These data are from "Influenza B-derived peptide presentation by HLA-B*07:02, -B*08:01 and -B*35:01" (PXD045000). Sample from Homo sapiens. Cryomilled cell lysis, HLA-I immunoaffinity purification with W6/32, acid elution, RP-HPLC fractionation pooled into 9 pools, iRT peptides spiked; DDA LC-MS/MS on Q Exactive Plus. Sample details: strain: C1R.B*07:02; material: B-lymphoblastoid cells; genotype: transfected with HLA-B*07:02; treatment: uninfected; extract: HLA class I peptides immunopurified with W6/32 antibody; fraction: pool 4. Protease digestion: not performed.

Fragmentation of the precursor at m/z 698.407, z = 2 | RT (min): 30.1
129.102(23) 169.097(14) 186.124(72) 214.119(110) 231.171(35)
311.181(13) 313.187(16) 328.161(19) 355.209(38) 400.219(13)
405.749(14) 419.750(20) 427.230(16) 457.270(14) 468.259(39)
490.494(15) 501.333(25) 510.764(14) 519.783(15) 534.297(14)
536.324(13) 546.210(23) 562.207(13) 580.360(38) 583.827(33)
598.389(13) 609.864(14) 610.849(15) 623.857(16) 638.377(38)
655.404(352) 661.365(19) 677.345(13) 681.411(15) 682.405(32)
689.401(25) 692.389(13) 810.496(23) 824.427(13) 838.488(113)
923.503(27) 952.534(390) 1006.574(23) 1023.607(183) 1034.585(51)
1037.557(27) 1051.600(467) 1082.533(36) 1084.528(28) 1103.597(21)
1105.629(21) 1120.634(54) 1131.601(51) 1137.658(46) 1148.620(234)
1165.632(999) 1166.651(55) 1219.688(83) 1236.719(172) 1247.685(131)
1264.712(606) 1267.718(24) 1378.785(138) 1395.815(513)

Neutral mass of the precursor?
1394.799 Da. Working: subtract the proton mass 1.00728 from the m/z, then multiply by 2.

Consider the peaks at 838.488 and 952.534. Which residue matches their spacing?
Spacing 114.046 -> asparagine (N), residue mass 114.043.

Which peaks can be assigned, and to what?
y2 +VI (231.171); y12 (1267.718); b6 (638.377); b8 +TV (838.488); b8²⁺ (419.750); b9 +N (952.534); b10 +V (1051.600); b11 +N (1165.632); b12 +V (1264.712); b6-NH3²⁺ (311.181); b9-NH3²⁺ (468.259); b10-NH3 (1034.585); b11-NH3 (1148.620); b12-NH3 (1247.685); b12-H2O²⁺ (623.857); a8 (810.496); a10 (1023.607); a12 (1236.719); prec-H2O²⁺ (689.401); prec (1395.815); internal VN-CO (186.124); internal VN (214.119); internal VNV (313.187); internal NVN (328.161); internal VNVN (427.230)

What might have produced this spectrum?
{"KPRAGQTVNVNVI": "99%"}

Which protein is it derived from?
Claspin (CLSPN, Q9HAW4), residues 544 to 556.

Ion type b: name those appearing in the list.
b6, b8, b9, b10, b11 and b12.

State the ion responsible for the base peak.
Ion b11 is the peak at m/z 1165.632: the first 11 residues (KPRAGQTVNVN), charge 1+.